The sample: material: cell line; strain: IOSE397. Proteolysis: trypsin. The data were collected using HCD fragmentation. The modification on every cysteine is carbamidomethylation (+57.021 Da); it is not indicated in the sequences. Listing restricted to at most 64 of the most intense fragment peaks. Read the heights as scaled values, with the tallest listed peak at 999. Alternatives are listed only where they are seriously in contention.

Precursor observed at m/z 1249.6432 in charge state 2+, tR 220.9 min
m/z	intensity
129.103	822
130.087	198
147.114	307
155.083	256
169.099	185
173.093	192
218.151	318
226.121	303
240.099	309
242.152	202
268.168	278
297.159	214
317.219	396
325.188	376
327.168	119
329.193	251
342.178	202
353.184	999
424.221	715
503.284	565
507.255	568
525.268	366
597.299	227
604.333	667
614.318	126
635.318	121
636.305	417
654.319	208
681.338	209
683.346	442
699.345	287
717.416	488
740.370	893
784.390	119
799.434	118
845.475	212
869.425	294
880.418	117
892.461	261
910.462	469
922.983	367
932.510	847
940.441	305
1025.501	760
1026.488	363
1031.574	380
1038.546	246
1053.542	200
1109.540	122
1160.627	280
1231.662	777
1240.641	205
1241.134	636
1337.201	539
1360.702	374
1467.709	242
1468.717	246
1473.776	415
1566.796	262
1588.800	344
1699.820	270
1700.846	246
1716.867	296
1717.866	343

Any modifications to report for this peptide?
Yes. Modification list: cyclisation to pyroglutamate on the N-terminus.

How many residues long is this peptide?
Its length is 23 residues.

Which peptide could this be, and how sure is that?
(-17.03)-QQIATEKQDLEAEVSQLTGEVAK (confident, 99%)

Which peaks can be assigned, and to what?
129.103 (y1-H2O); 130.087 (y1-NH3); 147.114 (y1); 155.083 (internal AT-H2O); 173.093 (internal AT); 218.151 (y2); 240.099 (b2); 242.152 (internal QI); 317.219 (y3); 325.188 (a3); 353.184 (b3); 424.221 (b4); 503.284 (y5); 507.255 (b5-H2O); 525.268 (b5); 604.333 (y6); 636.305 (b6-H2O); 654.319 (b6); 717.416 (y7); 845.475 (y8); 892.461 (b8-H2O); 910.462 (b8); 922.983 (y17 2+); 932.510 (y9); 1025.501 (b9); 1031.574 (y10); 1160.627 (y11); 1231.662 (y12); 1240.641 (parent-H2O 2+); 1241.134 (parent-NH3 2+); 1360.702 (y13); 1467.709 (b13); 1468.717 (b13 13C); 1473.776 (y14); 1588.800 (y15); 1716.867 (y16); 1717.866 (y16 13C)

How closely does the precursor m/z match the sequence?
The expected m/z is 1249.6347, making the error +6.8 ppm.

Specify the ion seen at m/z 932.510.
The ion y9 gives the peak at m/z 932.510; it corresponds to the last 9 residues (SQLTGEVAK), charge 1+.

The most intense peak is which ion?
For m/z 353.184, the assignment is b3: the first 3 residues (QQI), charge 1+.

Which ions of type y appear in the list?
y1, y2, y3, y5, y6, y7, y8, y9, y10, y11, y12, y13, y14, y15, y16 and y17.